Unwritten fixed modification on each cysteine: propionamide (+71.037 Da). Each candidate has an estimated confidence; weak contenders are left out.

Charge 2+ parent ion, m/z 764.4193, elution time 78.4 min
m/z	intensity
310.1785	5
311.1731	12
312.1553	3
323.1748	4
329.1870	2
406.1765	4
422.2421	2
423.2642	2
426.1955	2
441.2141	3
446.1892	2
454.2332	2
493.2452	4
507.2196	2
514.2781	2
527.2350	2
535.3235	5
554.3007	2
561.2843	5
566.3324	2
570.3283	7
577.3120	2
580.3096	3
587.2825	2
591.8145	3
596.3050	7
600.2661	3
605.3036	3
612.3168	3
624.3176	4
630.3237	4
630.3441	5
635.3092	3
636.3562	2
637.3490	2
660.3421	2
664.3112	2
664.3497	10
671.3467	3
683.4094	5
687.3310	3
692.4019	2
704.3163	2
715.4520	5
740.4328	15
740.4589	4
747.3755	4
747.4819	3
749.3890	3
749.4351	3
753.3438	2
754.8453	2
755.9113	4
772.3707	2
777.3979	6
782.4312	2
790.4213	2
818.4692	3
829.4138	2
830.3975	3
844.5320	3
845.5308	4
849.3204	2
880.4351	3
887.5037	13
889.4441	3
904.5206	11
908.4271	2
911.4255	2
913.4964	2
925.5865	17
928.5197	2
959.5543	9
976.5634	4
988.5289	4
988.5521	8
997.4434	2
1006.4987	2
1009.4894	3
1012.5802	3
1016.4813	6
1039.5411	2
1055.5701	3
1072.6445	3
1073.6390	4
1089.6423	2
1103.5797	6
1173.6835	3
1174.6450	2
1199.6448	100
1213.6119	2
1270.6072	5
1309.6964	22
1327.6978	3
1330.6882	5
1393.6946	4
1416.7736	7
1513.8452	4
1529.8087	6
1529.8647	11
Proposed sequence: VTQPNTFGLFLYK
Conf.: firm
Mods: none | Calculated mass: 1526.8133 Da | Error: +7.0 ppm | Matched intensity: 42% | Bond coverage: 9 of 12 | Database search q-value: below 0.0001 | Taxon: Homo sapiens | Precursor neutral mass: 1526.824 Da
Fragment assignments:
ion	m/z
y2	310.18
y3	423.26
y4	570.33
y5	683.41
y6	740.43
y7	887.50
y8	988.55
y10	1199.64
y11	1327.70
y11^2	664.35
b3	329.19
y10-NH3^2	591.81
y11-H2O	1309.70
b3-H2O	311.17
b3-NH3	312.16
prec-NH3^2	755.91
internal PNTFGL	630.32

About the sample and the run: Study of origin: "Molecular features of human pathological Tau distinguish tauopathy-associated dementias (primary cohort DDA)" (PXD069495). Sample source (organism): Homo sapiens. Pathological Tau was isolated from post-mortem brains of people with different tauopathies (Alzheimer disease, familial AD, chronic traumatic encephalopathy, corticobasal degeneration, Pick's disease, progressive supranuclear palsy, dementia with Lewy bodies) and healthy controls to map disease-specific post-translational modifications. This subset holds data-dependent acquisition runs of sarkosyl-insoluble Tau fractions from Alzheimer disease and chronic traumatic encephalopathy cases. Experimental condition: material: cerebral cortex; clinical group: chronic traumatic encephalopathy; extract: sarkosyl-insoluble fraction. Enzyme used for proteolysis: trypsin. The spectra were recorded on timsTOF Pro.